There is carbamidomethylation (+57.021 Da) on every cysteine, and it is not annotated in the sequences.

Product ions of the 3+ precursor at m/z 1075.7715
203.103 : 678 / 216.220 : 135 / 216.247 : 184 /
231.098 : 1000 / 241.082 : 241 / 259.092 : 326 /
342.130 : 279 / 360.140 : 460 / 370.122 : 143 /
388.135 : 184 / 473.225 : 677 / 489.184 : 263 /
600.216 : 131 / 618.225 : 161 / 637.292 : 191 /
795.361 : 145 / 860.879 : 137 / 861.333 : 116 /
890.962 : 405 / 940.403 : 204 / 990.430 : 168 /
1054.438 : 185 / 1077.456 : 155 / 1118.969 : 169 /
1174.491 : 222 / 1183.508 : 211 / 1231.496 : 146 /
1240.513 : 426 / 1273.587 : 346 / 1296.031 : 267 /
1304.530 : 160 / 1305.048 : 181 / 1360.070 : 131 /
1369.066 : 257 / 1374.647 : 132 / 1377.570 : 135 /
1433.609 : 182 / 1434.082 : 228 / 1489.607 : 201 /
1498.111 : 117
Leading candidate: TEEEEQDQEEEEMTNTPVHSQHDPEDL
Certainty: very strong
PTMs: none
Formula: C129H193N35O60S
Calculated mass: 3224.2848 Da
Mass error: +2.4 ppm
Protein: Protein canopy homolog 4 (CNPY4, Q3SWX1)
Location: 213-239
Precursor neutral mass: 3224.293 Da
Fragment assignments:
ion	m/z
a2	203.103
b2	231.098
internal-EE-H2O	241.082
internal-EE	259.092
b3-H2O	342.130
b3	360.140
internal-EEE-H2O	370.122
internal-EEE	388.135
y4	473.225
b4	489.184
b5-H2O	600.216
b5	618.225
y11 2+	637.292
y14 2+	795.361
y15 2+	860.879
y8	940.403
y18 2+	1054.438
y9	1077.456
y19 2+	1118.969
y20-NH3 2+	1174.491
y21-H2O 2+	1231.496
y21 2+	1240.513
y11	1273.587
y22-NH3 2+	1296.031
y22 2+	1304.530
y23-H2O 2+	1360.070
y23 2+	1369.066
y12	1374.647
y24 2+	1433.609
y25-NH3 2+	1489.607
y25 2+	1498.111

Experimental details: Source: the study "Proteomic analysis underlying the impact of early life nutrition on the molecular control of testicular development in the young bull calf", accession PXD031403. Origin (species): Bos taurus. Sample details: material: testes parenchyma. Digestion enzyme: trypsin. The instrument was Q Exactive, and the fragmentation method was HCD.